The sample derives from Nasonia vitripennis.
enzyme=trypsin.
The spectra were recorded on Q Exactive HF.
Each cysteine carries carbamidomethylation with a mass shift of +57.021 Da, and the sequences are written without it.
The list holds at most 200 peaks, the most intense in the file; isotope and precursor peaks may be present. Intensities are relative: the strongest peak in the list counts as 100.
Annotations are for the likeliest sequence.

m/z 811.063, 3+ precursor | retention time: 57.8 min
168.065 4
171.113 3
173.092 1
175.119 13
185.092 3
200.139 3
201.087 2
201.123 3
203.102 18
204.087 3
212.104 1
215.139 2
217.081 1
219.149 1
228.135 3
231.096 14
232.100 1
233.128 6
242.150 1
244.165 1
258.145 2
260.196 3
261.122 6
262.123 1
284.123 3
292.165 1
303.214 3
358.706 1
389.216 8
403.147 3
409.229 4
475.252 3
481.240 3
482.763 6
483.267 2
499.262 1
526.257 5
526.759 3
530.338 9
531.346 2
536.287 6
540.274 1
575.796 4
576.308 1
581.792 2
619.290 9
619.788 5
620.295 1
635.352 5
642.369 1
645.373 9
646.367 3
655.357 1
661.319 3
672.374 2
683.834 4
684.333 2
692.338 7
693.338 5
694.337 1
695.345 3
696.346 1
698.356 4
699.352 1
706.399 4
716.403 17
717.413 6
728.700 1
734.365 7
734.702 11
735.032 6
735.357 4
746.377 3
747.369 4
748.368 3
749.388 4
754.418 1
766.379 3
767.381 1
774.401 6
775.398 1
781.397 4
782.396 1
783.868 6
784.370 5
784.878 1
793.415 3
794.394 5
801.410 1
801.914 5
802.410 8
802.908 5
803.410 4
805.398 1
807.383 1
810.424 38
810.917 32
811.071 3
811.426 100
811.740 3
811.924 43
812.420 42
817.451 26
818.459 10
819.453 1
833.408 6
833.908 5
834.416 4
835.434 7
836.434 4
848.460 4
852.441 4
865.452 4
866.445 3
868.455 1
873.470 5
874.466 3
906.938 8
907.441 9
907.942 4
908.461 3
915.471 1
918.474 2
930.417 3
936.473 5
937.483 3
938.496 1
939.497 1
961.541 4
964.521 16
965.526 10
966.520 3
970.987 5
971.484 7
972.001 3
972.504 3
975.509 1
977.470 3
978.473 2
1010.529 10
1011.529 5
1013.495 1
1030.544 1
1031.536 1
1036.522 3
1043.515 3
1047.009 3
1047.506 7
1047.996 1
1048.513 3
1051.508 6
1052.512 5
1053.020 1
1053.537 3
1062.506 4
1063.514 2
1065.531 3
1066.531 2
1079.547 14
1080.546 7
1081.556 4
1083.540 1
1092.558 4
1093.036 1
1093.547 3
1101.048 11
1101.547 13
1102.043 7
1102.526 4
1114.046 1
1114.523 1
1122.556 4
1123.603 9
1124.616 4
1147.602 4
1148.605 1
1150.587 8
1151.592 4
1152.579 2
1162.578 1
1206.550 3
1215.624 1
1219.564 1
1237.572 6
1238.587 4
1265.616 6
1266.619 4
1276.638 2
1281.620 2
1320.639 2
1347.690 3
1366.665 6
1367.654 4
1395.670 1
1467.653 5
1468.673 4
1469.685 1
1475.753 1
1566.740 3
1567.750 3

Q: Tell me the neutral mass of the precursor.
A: 2430.167 Da, found by subtracting 1.00728 from the m/z and multiplying the difference by 3.

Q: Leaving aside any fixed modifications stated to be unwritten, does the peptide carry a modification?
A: Modifications to report: none.

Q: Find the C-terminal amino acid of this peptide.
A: Arginine, written R.

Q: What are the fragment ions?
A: y1 at 175.119, y2 at 303.214, y4 at 530.338, y5 at 645.373, y6 at 716.403, y6++ at 358.706, y7 at 817.451, y7++ at 409.229, y8 at 964.521, y8++ at 482.763, y9 at 1079.547, y9++ at 540.274, y10 at 1150.587, y10++ at 575.796, y11 at 1265.616, y12 at 1366.665, y12++ at 683.834, y14 at 1566.740, y14++ at 783.868, y15++ at 833.408, y16++ at 906.938, y17++ at 970.987, y19++ at 1101.048, y19+++ at 734.365, b2 at 231.096, b6 at 766.379, b7 at 865.452, b8 at 936.473, b9 at 1065.531, b11 at 1281.620, b13 at 1467.653, y3-NH3++ at 200.139, y9-NH3 at 1062.506, y18-H2O++ at 1043.515, b8-H2O at 918.474, b9-H2O at 1047.506, a2 at 203.102, precursor-NH3+++ at 805.398, int VA at 171.113, int TA at 173.092, int AE at 201.087, int TD at 217.081, int NI at 228.135, int PY-CO at 233.128, int PY at 261.122, int YK at 292.165, int PYK at 389.216, int TDAD at 403.147, int PYKF at 536.287, int PYKFV at 635.352, b2 M+1 at 232.100, int PY M+1 at 262.123, y8++ M+1 at 483.267, y4 M+1 at 531.346, y12++ M+1 at 684.333, y19+++ M+1 at 734.702, y19+++ M+2 at 735.032, b6 M+1 at 767.381, y14++ M+1 at 784.370, y14++ M+2 at 784.878, y7 M+1 at 818.459, y15++ M+1 at 833.908, y15++ M+2 at 834.416, y16++ M+1 at 907.441, y16++ M+2 at 907.942, b8 M+1 at 937.483, y8 M+1 at 965.526, y17++ M+1 at 971.484, b9-H2O M+1 at 1048.513, y9-NH3 M+1 at 1063.514, b9 M+1 at 1066.531, y9 M+1 at 1080.546, y9 M+2 at 1081.556, y19++ M+1 at 1101.547, y19++ M+2 at 1102.043, y10 M+1 at 1151.592, y11 M+1 at 1266.619, y14 M+1 at 1567.750

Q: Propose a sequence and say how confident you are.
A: TEPYKFVAETDADFTADNIKR
Estimated confidence: high, 99%